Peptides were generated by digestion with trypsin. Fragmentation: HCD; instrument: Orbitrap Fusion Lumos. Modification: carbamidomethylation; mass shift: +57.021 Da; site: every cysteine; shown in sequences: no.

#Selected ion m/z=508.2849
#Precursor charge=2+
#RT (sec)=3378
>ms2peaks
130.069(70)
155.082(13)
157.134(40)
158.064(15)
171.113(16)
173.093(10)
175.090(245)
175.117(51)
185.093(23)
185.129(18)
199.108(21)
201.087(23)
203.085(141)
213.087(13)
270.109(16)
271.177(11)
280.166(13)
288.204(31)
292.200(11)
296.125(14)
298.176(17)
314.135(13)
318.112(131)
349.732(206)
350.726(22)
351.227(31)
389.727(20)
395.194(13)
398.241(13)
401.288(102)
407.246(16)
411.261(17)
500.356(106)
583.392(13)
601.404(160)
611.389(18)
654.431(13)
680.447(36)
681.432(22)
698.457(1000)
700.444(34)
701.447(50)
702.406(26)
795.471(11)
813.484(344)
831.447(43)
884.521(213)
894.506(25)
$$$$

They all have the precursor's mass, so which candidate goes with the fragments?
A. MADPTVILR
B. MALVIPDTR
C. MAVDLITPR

A = MADPTVILR.

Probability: 99%
Fragment annotation:
171.113 internal PT-CO
175.090 a2
175.117 y1
185.093 internal DP-CO
199.108 internal PT
203.085 b2
213.087 internal DP
271.177 y2-NH3
280.166 internal PTV-H2O
288.204 y2
292.200 y5-H2O++
296.125 internal DPT-H2O
298.176 internal PTV
314.135 internal DPT
318.112 b3
349.732 y6++
398.241 y7-H2O++
401.288 y3
407.246 y7++
411.261 internal PTVI
500.356 y4
583.392 y5-H2O
601.404 y5
680.447 y6-H2O
681.432 y6-NH3
698.457 y6
795.471 y7-H2O
813.484 y7
884.521 y8